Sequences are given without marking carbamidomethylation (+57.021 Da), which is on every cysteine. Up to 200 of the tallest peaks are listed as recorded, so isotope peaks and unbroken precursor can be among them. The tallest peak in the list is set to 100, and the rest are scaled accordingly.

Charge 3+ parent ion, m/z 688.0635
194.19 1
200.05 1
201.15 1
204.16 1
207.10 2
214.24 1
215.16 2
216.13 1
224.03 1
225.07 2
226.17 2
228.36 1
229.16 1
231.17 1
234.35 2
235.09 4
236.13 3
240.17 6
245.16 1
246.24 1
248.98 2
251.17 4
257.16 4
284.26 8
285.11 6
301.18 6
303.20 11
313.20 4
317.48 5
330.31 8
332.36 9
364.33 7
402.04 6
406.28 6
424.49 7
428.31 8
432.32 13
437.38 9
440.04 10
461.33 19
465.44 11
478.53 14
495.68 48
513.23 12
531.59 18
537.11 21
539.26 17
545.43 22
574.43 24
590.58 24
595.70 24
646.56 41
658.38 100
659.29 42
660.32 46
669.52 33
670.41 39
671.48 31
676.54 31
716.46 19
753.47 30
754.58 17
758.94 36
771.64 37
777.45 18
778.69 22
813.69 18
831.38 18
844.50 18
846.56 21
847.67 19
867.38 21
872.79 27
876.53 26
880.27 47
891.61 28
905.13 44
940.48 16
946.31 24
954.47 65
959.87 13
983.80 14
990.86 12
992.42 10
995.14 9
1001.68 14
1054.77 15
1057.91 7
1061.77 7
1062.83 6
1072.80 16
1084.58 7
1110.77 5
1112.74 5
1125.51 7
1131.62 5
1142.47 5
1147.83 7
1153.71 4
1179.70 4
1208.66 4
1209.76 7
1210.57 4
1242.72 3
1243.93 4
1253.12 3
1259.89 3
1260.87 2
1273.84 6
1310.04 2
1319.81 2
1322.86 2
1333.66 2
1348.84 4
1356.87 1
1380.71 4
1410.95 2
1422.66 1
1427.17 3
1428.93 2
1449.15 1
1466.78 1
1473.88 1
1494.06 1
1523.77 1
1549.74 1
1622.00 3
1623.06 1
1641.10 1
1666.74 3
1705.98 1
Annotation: 495.68 = y4; 658.38 = y5 +Y; 771.64 = y6 +I; 872.79 = y7 +T; 1001.68 = y8 +E; 1072.80 = y9 +A; 537.11 = y9^2; 251.17 = b2 +NK(+8); 364.33 = b3 +I; 461.33 = b4 +P; 778.69 = b7 +STE; 891.61 = b8 +I; 990.86 = b9 +V; 1061.77 = b10 +A; 531.59 = b10^2; 646.56 = b12^2 +ET; 905.13 = b16^2; 954.47 = b17^2 +V; 478.53 = y4-NH3; 983.80 = y8-H2O; 1054.77 = y9-H2O; 1273.84 = b12-H2O; 659.29 = y5 M+1; 1062.83 = b10 M+1
Peptide call: NK(+8)IPSTEIVAETIYQIVK(+8) 0.99
Modifications: a heavy SILAC label on K2 and a heavy SILAC label on K18
Molecular formula: C81[13C]12H156N18[15N]4O29
Calculated monoisotopic mass: 2061.1693 Da
Precursor mass error: -0.3 ppm
Bonds covered: 13 of 17
From protein: 6-carboxy-5,6,7,8-tetrahydropterin synthase (NWMN_0680, A0A0H3KF14)
Position in protein: 89-106
Protein's organism: Staphylococcus aureus

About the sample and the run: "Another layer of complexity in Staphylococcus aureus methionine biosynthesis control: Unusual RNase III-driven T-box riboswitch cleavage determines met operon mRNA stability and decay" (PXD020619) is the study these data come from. This sample is of Staphylococcus aureus subsp. aureus str. Newman origin. Sample conditions: strain: Newman; material: cells; medium: chemically defined medium without methionine; treatment: methionine addition after methionine deprivation; dose: 10 mM methionine. The proteins underwent trypsin digestion. The fragment scans are low resolution (about ±0.5 m/z).